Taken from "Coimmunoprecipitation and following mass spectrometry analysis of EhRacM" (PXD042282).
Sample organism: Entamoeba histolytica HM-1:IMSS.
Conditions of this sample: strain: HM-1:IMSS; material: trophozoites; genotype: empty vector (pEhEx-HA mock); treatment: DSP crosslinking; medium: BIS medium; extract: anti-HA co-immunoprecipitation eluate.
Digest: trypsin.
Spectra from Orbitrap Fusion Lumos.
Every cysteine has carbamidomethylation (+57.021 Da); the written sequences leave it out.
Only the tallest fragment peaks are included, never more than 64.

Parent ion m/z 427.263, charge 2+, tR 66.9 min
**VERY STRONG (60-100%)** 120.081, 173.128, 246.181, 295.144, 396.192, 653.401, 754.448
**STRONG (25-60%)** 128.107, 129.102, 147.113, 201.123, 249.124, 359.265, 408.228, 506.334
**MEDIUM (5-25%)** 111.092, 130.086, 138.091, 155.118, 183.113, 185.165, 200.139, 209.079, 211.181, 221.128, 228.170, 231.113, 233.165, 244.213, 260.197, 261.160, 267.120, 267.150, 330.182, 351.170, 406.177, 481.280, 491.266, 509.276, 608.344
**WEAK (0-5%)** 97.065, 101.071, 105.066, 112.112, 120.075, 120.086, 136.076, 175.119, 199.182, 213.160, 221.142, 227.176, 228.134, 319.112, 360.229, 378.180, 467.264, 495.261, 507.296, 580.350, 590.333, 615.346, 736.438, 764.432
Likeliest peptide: VTFFIVK (99%)
Formula: C44H68N8O9
Share of listed intensity explained: 83%
Bond coverage: 6 of 6
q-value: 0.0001
Source protein: Calpain large subunit domain III containing protein (EHI_146330, C4M9C0)
Location: 218-224
Measured neutral mass: 852.511 Da
What each peak is:
147.113,y1
246.181,y2
359.265,y3
506.334,y4
653.401,y5
754.448,y6
201.123,b2
495.261,b4
608.344,b5
129.102,y1-H2O
130.086,y1-NH3
228.170,y2-H2O
736.438,y6-H2O
183.113,b2-H2O
330.182,b3-H2O
590.333,b5-H2O
173.128,a2
467.264,a4
580.350,a5
185.165,int(IV-CO)
213.160,int(IV)
221.128,int(TF-CO)
231.113,int(TF-H2O)
233.165,int(FI-CO)
249.124,int(TF)
261.160,int(FI)
267.150,int(FF-CO)
295.144,int(FF)
360.229,int(FIV)
378.180,int(TFF-H2O)
396.192,int(TFF)
408.228,int(FFI)
507.296,int(FFIV)
509.276,int(TFFI)
120.081,imm(F)